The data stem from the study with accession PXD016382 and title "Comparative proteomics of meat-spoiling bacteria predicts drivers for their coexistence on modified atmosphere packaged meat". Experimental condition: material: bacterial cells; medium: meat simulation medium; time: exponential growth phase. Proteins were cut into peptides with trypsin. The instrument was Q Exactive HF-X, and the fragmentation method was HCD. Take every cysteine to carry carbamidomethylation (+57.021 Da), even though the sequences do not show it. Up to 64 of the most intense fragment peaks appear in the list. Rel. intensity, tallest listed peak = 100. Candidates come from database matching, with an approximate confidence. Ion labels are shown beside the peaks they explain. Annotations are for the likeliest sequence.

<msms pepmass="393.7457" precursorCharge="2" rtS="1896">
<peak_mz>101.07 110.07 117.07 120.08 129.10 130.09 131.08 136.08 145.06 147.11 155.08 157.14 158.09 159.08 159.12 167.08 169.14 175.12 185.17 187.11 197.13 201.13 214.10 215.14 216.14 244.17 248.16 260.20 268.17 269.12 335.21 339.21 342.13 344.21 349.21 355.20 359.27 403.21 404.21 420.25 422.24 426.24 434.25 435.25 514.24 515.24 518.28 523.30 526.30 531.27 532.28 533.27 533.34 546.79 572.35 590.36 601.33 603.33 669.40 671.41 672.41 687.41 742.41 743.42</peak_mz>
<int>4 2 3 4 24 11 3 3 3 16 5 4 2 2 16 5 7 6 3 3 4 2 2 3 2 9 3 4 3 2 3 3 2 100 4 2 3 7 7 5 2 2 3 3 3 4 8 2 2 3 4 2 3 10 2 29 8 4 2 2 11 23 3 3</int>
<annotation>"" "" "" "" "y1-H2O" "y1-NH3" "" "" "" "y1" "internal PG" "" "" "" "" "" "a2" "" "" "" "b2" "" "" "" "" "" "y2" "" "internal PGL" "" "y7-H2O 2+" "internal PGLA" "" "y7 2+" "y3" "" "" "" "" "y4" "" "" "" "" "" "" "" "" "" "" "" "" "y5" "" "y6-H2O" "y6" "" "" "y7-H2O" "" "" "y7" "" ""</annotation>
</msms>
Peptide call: VPGLATTK
How sure: 99%
Modifications: none
Intensity explained: 57%
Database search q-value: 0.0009
Source protein: Daptomycin-sensing surface protein LiaX (liaX, A0AAW9JQL8)
Residues: 253-260
Taxon: Carnobacterium maltaromaticum